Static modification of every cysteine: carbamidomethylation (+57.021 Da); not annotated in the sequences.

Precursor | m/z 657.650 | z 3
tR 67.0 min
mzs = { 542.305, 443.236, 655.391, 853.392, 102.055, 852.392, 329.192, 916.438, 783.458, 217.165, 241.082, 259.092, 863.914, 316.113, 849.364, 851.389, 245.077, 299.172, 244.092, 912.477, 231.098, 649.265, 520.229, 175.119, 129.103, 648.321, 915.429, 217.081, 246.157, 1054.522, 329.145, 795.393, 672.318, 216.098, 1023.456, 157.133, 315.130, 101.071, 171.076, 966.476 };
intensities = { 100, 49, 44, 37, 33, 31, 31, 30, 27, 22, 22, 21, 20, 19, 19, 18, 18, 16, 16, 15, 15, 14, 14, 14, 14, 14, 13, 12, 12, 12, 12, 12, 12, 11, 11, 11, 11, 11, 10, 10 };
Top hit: EEEEGKDIEEGAIVNPGR
ID confidence: high
Theoretical neutral mass: 1969.9229 Da
Intensity explained: 47%
Bonds covered: 8 of 17
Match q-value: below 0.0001
Protein match: Receptor-type tyrosine-protein phosphatase zeta (PTPRZ1, P23471)
Species: Homo sapiens
Precursor neutral mass: 1969.928 Da
Fragment ions:
175.119	y1
329.192	y3
443.236	y4
542.305	y5
655.391	y6
783.458	y8
912.477	y9
259.092	b2
241.082	b2-H2O
102.055	a1
231.098	a2
316.113	internal EEG

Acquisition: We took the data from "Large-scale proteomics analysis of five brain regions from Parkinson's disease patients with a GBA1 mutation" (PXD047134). The sample analysed here came from Homo sapiens. Sample conditions: material: brain tissue; clinical group: idiopathic Parkinson's disease. The proteins were cleaved with trypsin. The mass spectrometer used was Q Exactive HF, with HCD as the fragmentation method.